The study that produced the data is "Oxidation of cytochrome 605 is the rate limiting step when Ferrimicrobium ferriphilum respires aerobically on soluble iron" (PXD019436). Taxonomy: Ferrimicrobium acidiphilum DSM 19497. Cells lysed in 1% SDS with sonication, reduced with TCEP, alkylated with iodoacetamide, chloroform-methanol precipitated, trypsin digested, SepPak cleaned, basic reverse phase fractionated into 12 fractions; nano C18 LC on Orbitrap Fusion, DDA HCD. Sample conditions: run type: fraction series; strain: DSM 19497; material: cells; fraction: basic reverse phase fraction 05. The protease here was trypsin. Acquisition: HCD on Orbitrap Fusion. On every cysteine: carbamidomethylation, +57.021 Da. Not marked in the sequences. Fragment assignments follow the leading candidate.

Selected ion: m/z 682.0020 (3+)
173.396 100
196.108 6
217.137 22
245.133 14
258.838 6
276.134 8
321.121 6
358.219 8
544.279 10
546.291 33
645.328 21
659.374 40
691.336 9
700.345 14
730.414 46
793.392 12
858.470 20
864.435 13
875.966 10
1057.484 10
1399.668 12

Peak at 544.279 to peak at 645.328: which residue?
Subtraction gives 101.049, which matches the residue mass of threonine (T) (101.048).

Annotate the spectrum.
217.137 a2, 245.133 b2, 358.219 b3, 544.279 b5, 546.291 y4, 645.328 b6, 659.374 y5, 691.336 y12-H2O^2, 700.345 y12^2, 730.414 y6, 858.470 y7, 1057.484 b10, 1399.668 y12

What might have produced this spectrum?
MILADTPADEEQALEELR, probability 99%

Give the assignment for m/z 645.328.
m/z 645.328 = b6; the first 6 residues (MILADT), charge 1+.

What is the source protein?
Pyruvate, phosphate dikinase (ppdK, A0A0D8FS54), residues 578 to 595.